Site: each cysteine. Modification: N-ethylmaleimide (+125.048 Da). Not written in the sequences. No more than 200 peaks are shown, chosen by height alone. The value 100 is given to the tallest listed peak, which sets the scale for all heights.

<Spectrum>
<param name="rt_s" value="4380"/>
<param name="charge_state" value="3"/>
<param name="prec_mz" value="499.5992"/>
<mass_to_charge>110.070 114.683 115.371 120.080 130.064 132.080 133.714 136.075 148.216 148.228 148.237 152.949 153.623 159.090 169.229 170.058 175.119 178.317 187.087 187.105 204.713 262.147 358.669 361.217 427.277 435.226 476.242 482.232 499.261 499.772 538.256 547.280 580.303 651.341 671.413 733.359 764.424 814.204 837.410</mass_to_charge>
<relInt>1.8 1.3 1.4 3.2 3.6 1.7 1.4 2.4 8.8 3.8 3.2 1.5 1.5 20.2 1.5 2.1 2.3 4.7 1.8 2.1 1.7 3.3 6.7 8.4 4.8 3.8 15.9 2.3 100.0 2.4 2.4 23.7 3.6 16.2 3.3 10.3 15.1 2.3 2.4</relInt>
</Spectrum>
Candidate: TDHLIALWADVSR
Est. probability: 0.99
Modifications: none | Calculated mass: 1495.7783 Da | Error: -1.7 ppm | Explained intensity: 43% | Precursor neutral mass: 1495.776 Da | Order not fixed by the main ion series: T1-I5
Assignments: 175.119 -> y1 +R, 262.147 -> y2 +S, 361.217 -> y3 +V, 476.242 -> y4 +D, 547.280 -> y5 +A, 733.359 -> y6 +W, 580.303 -> b5, 651.341 -> b6 +A, 764.424 -> b7 +L, 358.669 -> y6-17^2, 187.105 -> internal VS, 110.070 -> imm. H, 159.090 -> imm. W

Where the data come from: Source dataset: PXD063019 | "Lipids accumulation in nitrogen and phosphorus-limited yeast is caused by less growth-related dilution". The study covers Yarrowia lipolytica and Rhodotorula toruloides. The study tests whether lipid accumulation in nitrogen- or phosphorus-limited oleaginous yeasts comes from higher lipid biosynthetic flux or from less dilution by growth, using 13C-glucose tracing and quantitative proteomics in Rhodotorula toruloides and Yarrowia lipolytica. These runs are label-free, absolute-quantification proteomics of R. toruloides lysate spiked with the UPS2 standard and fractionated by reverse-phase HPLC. Protease: trypsin. Ions fragmented via HCD.